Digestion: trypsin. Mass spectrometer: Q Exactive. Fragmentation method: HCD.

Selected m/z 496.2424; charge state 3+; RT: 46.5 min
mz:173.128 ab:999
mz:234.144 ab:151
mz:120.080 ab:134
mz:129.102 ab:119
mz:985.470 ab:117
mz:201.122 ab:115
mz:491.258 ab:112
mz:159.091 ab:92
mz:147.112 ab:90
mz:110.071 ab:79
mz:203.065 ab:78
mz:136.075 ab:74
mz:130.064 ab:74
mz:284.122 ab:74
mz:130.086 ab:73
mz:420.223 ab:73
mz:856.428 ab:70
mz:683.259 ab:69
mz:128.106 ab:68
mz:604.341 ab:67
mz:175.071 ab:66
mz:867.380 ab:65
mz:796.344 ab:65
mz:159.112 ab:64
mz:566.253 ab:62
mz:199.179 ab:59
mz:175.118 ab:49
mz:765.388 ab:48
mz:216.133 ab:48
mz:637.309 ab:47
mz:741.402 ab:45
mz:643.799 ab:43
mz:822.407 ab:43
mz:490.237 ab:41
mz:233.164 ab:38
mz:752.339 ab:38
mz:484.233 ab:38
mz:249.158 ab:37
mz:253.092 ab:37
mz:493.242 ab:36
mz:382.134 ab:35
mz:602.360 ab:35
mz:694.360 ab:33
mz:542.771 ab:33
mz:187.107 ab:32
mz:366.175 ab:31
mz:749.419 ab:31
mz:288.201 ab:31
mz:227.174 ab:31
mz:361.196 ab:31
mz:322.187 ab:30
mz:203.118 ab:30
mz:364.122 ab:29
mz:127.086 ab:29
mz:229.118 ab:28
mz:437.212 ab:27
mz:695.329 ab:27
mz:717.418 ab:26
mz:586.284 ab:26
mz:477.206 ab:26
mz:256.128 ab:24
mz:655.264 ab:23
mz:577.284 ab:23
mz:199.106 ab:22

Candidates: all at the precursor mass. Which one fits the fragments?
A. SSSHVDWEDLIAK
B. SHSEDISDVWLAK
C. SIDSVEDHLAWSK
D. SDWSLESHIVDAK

(C)
The number of matched b and y ions is 2 for A, 1 for B, 13 for C and 2 for D.

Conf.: very strong, 99%
Peaks accounted for:
  110.071 imm H
  129.102 y(1)-H2O+
  130.086 y(1)-NH3+
  147.112 y(1)+
  159.091 imm W
  159.112 int(SV-CO)
  173.128 a(2)+
  175.071 int(DS-CO)
  187.107 int(SV)
  201.122 b(2)+
  203.065 int(DS)
  216.133 y(2)-H2O+
  229.118 int(ID)
  234.144 y(2)+
  253.092 int(DH)
  322.187 int(HLA)
  364.122 int(EDH-H2O)
  366.175 int(DHL)
  382.134 int(EDH)
  420.223 y(3)+
  437.212 int(DHLA)
  484.233 b(5)-H2O+
  490.237 parent-H2O+++
  491.258 y(4)+
  493.242 y(8)++
  542.771 y(9)++
  577.284 y(10)-H2O++
  586.284 y(10)++
  604.341 y(5)+
  643.799 y(11)++
  741.402 y(6)+
  856.428 y(7)+
  985.470 y(8)+